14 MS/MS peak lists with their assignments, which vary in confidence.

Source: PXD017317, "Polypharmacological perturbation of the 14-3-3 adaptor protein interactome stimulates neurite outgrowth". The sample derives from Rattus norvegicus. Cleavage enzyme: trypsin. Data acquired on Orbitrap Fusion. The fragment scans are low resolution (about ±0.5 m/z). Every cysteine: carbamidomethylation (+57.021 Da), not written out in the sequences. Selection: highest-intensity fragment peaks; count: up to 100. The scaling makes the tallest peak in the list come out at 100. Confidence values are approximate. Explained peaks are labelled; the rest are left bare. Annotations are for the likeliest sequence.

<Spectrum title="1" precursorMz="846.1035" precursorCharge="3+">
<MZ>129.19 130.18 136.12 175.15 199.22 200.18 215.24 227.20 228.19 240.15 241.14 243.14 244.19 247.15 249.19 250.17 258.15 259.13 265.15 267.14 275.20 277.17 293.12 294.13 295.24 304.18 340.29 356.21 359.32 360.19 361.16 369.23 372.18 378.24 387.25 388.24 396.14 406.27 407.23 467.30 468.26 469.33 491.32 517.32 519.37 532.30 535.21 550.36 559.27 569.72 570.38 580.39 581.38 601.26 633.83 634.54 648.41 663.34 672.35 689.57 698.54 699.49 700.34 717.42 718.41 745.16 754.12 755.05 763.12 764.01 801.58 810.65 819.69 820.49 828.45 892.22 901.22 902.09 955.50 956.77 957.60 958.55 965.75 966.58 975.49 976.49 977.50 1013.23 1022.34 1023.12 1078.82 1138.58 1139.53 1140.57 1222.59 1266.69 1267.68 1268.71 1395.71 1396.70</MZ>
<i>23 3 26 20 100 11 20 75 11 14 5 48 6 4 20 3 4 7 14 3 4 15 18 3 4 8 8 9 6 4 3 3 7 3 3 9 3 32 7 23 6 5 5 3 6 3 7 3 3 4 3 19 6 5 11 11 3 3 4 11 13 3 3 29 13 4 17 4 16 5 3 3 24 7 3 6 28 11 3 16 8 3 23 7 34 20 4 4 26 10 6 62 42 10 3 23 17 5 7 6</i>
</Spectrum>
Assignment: no confident match

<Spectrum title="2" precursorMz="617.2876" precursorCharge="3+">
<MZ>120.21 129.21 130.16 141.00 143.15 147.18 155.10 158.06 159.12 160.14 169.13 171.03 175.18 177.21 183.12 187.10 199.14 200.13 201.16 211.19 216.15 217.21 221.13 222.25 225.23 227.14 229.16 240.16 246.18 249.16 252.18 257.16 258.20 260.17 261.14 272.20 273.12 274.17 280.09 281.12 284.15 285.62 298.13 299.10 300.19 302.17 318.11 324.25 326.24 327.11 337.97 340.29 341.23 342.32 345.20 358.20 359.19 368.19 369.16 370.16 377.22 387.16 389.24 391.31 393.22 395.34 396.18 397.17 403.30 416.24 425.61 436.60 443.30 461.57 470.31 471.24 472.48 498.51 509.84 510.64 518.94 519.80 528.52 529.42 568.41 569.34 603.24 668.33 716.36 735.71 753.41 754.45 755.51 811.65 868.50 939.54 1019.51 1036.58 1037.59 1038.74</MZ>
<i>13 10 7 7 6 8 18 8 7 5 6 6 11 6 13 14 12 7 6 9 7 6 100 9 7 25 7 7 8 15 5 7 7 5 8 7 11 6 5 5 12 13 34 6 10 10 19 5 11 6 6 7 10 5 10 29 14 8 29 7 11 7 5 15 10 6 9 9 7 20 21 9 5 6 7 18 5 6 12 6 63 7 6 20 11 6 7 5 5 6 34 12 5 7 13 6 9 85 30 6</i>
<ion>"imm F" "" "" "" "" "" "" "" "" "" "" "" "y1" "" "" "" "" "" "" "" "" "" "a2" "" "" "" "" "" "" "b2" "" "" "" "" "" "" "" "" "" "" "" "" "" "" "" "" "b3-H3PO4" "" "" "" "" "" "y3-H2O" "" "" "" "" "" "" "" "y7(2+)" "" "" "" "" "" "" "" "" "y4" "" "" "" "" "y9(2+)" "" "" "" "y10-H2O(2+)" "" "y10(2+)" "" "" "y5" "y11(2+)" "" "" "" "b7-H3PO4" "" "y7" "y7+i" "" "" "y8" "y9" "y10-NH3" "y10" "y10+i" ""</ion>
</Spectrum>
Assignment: TFS[Phospho]LDAVPADHSLGPSR
Chance of being right: 95%
Other possibilities: none close
PTMs: phosphorylation on S3
Error: +0.1 ppm

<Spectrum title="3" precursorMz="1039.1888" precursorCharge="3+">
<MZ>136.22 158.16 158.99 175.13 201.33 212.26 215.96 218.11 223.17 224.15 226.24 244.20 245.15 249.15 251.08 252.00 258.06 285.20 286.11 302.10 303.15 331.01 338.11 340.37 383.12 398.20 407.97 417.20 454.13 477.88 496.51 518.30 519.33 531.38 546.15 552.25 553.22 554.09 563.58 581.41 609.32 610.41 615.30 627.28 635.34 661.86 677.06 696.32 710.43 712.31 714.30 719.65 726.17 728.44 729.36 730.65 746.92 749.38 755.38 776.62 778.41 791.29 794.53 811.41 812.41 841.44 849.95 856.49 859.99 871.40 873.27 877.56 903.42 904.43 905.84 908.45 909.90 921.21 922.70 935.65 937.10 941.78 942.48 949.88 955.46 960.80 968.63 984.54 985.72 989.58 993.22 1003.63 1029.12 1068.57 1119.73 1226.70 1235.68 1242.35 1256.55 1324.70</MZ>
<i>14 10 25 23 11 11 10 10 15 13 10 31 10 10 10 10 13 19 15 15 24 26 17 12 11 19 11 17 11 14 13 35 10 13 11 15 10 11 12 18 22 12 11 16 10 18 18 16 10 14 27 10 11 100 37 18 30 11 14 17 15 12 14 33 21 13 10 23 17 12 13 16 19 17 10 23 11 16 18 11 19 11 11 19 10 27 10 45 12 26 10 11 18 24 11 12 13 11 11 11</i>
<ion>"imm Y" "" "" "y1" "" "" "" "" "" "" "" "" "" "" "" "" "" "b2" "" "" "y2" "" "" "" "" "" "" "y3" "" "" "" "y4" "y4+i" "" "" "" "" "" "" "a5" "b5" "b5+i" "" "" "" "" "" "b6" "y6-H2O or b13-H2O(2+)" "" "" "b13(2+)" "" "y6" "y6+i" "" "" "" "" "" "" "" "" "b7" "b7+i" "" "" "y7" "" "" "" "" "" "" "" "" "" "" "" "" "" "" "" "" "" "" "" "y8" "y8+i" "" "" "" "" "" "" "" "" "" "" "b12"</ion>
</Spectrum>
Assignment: RQPNISDQQVSALSYSDQIQQPLTNQR picked at isotope +1
Chance of being right: 75%
Other possibilities: RQPNISDQQVSALSYSDQ[Deamidated]IQQPLTNQR (prob. 5%); RQPNISDQQVSALSYSDQIQ[Deamidated]QPLTNQR (prob. 5%)

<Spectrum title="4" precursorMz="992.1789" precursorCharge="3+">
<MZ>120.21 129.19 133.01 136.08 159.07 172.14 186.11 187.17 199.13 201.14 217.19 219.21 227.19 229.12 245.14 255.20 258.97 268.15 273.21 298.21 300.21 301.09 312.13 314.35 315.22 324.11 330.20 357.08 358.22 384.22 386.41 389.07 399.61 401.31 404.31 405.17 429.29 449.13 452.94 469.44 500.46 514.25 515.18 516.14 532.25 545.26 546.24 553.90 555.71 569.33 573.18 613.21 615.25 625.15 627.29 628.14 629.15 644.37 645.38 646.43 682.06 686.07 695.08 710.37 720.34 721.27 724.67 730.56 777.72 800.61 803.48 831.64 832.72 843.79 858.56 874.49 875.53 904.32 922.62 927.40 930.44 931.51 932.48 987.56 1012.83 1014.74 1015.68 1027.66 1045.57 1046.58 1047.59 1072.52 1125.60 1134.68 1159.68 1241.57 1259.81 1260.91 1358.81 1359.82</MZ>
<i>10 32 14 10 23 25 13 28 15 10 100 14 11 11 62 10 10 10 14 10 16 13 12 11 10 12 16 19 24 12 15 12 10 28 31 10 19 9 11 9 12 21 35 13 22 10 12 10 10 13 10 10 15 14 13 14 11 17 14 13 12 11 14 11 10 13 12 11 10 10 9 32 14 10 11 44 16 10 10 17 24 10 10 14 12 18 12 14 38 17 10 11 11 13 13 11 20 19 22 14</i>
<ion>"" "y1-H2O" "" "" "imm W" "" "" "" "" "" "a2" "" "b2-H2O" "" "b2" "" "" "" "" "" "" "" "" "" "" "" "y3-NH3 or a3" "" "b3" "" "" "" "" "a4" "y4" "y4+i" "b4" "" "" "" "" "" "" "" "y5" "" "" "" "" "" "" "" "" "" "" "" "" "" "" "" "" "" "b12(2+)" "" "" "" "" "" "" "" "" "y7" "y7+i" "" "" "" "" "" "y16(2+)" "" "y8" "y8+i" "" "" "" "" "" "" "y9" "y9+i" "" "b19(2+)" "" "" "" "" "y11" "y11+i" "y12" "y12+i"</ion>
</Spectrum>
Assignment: MLLADQ[Deamidated]GQSWKEEVVTIDVWLQGSLK
Chance of being right: 55%
Other possibilities: MLLADQGQ[Deamidated]SWKEEVVTIDVWLQGSLK (prob. 25%)
The peaks do not settle the modification site.

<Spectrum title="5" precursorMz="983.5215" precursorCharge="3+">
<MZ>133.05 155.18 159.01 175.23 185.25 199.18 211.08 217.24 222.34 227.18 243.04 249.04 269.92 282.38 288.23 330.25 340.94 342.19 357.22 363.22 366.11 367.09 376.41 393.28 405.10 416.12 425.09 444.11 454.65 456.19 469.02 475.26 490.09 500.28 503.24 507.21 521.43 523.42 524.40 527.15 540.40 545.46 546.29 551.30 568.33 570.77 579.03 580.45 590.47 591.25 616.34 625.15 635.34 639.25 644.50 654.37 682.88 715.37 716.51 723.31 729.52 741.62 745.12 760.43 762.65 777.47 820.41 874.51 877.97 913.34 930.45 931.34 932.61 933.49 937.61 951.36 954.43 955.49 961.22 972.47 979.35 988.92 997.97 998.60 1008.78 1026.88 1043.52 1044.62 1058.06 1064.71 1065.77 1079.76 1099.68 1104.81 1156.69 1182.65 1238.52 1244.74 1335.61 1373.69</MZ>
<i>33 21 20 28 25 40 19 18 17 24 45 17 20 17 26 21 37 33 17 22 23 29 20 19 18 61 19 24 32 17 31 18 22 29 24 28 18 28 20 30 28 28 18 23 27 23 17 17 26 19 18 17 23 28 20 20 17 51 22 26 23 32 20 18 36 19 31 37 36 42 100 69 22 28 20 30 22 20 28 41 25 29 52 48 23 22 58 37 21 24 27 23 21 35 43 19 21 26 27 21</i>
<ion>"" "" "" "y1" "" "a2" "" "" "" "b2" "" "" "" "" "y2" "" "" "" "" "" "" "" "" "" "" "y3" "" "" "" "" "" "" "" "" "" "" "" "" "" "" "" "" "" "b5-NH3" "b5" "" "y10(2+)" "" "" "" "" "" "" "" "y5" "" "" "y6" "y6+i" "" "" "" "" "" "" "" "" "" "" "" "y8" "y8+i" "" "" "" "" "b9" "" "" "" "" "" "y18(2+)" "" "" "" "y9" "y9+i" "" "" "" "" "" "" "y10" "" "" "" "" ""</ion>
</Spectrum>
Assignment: LLNQVLGSEPPPVCAESLLSQAVEQLR picked at isotope +1
Chance of being right: 55%
Other possibilities: LLNQVLGSEPPPVCAESLLSQ[Deamidated]AVEQLR (prob. 20%)
Deamidation and a 13C precursor both add about 1 Da.

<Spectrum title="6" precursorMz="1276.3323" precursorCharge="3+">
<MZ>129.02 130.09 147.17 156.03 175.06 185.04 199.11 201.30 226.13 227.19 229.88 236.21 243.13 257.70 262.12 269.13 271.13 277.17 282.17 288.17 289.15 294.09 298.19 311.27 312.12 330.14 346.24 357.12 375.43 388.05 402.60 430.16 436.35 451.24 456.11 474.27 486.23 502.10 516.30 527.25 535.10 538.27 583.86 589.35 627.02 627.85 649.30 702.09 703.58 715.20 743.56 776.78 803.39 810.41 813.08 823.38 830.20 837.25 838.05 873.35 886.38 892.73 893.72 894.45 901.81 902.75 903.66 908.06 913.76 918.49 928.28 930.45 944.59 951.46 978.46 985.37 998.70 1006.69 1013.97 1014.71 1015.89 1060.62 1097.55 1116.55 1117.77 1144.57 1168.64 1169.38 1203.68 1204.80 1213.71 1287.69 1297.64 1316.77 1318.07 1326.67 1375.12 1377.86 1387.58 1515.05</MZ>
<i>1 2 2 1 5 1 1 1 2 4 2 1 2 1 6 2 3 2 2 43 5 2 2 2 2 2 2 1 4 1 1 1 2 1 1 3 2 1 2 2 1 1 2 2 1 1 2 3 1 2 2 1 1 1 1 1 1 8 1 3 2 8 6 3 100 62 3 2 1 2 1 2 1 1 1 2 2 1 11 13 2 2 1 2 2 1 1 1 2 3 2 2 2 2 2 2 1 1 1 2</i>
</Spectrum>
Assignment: not identified

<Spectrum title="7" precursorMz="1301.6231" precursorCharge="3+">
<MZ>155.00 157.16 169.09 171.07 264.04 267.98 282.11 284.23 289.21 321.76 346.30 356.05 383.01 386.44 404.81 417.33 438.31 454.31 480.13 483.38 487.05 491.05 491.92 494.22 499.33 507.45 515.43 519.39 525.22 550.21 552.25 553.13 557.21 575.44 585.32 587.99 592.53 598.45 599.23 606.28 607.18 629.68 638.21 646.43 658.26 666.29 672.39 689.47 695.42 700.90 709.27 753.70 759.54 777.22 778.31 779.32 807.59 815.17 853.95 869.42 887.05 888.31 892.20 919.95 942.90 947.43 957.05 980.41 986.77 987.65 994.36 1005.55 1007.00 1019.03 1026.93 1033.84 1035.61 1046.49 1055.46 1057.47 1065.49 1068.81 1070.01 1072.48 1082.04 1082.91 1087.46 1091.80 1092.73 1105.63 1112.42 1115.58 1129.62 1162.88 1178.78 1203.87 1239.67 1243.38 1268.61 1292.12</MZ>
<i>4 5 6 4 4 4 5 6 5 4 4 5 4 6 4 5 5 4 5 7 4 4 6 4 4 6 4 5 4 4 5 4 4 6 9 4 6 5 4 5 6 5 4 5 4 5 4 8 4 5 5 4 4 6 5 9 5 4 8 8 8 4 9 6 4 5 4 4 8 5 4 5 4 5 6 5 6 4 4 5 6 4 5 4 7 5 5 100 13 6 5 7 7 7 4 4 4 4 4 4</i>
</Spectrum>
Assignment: no peptide assigned

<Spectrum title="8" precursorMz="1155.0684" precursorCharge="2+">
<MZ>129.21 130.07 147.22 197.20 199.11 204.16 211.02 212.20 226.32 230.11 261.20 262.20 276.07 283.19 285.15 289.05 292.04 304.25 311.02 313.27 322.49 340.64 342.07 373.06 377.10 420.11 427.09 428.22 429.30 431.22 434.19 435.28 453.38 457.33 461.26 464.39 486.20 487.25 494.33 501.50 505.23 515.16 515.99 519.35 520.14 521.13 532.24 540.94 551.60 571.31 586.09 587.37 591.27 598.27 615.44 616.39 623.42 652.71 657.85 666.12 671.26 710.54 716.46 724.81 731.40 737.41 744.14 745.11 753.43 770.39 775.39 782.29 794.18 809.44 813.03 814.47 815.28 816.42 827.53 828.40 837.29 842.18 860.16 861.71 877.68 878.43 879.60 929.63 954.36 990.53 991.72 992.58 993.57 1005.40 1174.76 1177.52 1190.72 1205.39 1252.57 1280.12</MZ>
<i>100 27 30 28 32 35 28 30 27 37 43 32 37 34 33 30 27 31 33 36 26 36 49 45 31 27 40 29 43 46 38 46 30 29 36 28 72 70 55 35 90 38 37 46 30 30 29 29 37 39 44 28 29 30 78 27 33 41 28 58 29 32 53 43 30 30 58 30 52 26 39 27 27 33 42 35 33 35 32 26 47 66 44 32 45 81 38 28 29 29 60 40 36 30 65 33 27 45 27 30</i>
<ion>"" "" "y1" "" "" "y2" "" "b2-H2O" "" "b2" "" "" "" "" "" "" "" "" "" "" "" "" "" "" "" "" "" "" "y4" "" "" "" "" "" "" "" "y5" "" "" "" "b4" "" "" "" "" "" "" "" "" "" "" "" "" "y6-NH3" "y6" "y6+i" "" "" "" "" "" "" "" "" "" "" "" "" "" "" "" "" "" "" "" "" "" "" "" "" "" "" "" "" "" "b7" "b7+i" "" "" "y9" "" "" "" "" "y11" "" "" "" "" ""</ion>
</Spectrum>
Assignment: KTCDPLYQQALLFDEGPQGK picked at isotope +1
Chance of being right: 99%
Other possibilities: none close
PTMs: only the fixed ones

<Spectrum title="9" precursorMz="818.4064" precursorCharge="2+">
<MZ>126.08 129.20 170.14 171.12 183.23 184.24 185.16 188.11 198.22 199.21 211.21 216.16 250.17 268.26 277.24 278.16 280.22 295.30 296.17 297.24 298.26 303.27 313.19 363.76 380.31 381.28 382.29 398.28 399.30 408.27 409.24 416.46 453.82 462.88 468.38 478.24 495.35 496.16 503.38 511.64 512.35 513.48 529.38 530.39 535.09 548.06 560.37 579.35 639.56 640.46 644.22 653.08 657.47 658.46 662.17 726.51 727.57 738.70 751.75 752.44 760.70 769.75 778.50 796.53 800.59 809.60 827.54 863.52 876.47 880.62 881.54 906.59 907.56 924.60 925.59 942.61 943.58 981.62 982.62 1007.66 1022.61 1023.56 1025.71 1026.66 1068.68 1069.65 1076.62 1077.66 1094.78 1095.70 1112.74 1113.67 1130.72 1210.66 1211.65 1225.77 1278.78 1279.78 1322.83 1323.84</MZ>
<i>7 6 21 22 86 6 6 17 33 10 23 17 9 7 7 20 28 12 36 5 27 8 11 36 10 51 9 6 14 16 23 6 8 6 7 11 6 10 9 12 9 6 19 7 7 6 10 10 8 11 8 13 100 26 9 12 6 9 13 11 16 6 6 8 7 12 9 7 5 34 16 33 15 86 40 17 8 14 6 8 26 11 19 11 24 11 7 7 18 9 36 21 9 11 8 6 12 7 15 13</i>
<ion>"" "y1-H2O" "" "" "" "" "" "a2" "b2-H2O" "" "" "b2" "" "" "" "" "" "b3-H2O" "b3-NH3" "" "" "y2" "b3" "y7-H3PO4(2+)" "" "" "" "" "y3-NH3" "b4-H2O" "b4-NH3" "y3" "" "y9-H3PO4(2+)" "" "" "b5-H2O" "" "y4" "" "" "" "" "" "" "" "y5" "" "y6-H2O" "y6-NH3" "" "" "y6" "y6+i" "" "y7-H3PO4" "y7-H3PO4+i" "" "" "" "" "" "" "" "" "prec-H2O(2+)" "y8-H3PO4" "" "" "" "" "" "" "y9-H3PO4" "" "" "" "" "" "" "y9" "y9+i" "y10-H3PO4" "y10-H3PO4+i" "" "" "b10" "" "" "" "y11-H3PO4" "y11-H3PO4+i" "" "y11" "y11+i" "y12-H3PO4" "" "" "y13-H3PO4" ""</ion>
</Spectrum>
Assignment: QSPISTPTS[Phospho]PGSLRK
Chance of being right: 95%
Other possibilities: none close
PTMs: phosphorylation on S9
Error: -2.8 ppm

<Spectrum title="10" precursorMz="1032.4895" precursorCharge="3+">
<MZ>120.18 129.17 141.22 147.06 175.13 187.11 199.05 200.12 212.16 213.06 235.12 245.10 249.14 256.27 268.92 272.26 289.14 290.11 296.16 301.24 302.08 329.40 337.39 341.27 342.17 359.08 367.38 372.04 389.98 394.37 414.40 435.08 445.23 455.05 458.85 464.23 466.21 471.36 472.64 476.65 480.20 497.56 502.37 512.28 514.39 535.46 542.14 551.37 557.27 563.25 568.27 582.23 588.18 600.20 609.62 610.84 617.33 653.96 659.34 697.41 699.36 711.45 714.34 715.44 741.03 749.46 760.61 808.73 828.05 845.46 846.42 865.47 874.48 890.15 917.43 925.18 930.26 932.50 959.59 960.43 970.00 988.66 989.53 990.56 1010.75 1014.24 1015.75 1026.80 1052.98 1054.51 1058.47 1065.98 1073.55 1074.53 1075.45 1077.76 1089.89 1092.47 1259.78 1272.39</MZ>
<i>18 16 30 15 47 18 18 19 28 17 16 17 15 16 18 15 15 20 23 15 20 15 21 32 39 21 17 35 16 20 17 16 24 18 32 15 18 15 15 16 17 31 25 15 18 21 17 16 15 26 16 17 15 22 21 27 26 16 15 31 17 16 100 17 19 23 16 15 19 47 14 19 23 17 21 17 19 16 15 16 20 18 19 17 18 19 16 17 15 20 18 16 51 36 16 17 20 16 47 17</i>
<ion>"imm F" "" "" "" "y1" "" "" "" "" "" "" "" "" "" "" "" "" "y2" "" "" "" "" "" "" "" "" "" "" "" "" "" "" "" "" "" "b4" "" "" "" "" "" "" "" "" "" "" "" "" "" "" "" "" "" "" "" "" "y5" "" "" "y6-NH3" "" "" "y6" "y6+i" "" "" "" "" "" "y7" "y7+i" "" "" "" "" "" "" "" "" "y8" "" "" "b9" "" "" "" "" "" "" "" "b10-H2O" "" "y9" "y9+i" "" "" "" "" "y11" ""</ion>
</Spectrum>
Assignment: YTAQAPDELSFEVGDIVSVIDMPPTEDR picked at isotope +1
Chance of being right: 90%
Other possibilities: none close
PTMs: none

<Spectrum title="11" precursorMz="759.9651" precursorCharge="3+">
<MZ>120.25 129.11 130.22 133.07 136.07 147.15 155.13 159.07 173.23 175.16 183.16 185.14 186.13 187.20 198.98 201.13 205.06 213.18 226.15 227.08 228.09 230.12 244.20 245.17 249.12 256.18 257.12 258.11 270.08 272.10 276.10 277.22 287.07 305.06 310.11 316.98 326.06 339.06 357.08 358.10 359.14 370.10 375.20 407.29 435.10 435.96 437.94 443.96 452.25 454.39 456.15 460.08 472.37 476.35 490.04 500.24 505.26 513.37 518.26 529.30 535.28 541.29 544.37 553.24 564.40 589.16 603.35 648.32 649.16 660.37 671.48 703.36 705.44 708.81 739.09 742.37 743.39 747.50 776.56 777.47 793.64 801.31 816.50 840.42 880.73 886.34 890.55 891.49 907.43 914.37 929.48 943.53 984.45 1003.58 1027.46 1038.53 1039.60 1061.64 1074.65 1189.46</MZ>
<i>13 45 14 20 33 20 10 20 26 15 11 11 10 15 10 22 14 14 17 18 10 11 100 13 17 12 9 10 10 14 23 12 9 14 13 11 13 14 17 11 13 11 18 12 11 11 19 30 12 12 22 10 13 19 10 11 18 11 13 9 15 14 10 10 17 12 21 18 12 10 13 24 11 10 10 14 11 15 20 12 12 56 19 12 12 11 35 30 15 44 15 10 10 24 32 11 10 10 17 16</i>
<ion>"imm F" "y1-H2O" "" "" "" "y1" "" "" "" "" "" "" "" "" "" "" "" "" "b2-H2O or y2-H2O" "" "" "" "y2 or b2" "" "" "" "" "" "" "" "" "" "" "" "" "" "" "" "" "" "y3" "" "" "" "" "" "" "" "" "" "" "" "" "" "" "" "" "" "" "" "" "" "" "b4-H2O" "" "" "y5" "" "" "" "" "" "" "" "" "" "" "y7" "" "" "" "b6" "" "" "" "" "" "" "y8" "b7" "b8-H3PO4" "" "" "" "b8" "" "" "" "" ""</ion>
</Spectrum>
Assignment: SRS[Phospho]CDDLLNDDCGSFPDPK
Chance of being right: 80%
Other possibilities: S[Phospho]RSCDDLLNDDCGSFPDPK (prob. 15%)
The peaks do not settle the modification site.

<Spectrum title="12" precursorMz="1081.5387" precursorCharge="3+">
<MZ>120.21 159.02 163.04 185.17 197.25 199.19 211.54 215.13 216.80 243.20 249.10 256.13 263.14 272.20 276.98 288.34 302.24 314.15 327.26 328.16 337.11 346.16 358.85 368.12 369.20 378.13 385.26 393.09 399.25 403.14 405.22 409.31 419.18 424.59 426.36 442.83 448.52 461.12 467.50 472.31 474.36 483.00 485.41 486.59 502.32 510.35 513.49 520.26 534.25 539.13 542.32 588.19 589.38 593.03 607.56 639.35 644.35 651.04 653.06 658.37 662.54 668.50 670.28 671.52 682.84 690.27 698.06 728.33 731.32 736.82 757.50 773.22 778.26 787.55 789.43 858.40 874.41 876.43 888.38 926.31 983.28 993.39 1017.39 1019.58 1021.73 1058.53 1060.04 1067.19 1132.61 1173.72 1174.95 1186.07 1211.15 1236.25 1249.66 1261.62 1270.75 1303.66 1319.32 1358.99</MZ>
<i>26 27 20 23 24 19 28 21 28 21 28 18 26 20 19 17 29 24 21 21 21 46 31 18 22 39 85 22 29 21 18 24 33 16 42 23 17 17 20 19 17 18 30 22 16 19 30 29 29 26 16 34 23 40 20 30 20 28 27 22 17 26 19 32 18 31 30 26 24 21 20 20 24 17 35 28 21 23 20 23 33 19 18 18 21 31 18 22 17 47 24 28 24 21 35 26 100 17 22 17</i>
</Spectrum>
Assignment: no peptide assigned

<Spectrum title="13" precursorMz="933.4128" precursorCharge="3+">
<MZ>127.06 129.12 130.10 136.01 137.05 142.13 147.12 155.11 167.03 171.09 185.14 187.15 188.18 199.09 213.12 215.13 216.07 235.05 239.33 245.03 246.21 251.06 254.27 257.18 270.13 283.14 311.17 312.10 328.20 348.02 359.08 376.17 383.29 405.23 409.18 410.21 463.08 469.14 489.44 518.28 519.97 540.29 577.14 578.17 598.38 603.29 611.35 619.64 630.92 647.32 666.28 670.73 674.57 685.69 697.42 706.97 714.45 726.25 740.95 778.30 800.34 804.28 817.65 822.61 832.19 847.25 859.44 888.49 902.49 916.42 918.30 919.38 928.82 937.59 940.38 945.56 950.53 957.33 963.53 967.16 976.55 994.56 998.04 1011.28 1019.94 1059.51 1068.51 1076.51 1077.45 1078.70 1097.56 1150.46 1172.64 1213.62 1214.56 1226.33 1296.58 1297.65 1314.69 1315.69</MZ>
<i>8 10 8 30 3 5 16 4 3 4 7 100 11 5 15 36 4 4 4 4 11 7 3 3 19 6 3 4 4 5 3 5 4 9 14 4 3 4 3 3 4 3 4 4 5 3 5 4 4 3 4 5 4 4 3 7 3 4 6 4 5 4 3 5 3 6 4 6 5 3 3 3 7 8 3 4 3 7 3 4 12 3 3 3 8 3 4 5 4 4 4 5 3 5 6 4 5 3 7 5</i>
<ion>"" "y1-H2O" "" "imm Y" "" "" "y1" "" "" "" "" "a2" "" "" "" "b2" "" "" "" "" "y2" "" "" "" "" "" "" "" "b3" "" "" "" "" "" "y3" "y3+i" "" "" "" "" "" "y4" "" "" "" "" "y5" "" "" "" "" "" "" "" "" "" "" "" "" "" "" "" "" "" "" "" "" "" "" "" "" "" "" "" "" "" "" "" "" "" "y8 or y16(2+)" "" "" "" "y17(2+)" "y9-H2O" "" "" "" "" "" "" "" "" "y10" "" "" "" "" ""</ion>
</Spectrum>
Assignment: TLLGPDYSDENDYTHTSYN[Deamidated]AMYVK
Chance of being right: 55%
Other possibilities: TLLGPDYSDEN[Deamidated]DYTHTSYNAMYVK (prob. 15%); TLLGPDYSDENDYTHTSYNAMYVK picked at isotope +1 (prob. 15%)

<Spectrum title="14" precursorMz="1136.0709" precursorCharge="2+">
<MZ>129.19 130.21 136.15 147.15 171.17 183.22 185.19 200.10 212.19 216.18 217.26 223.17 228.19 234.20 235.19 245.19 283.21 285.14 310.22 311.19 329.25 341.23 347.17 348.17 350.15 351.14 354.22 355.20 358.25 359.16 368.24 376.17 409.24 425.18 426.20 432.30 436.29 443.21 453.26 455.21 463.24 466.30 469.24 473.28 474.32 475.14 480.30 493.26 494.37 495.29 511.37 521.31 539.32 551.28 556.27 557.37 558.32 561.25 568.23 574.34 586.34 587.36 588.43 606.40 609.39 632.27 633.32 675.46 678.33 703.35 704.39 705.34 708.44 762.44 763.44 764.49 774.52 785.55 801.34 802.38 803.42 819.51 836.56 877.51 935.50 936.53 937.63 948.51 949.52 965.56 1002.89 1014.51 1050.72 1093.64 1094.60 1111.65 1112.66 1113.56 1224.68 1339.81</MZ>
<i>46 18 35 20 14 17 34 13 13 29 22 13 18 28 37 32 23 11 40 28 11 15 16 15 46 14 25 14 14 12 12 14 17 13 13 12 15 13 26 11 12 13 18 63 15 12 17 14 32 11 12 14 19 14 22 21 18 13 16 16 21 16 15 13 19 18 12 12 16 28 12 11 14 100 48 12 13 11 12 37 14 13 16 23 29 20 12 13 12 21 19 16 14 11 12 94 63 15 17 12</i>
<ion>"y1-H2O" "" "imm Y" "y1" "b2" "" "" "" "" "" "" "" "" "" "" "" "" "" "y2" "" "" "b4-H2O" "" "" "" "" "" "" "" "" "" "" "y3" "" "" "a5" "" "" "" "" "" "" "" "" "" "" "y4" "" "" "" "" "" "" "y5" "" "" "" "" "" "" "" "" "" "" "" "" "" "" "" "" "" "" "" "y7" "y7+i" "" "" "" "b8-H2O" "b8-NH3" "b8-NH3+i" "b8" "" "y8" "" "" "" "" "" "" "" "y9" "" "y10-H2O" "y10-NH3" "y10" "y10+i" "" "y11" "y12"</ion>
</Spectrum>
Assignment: IGSTTN[Deamidated]PFLDIPHDPNAAVYK
Chance of being right: 45%
Other possibilities: IGSTTNPFLDIPHDPNAAVYK picked at isotope +1 (prob. 40%)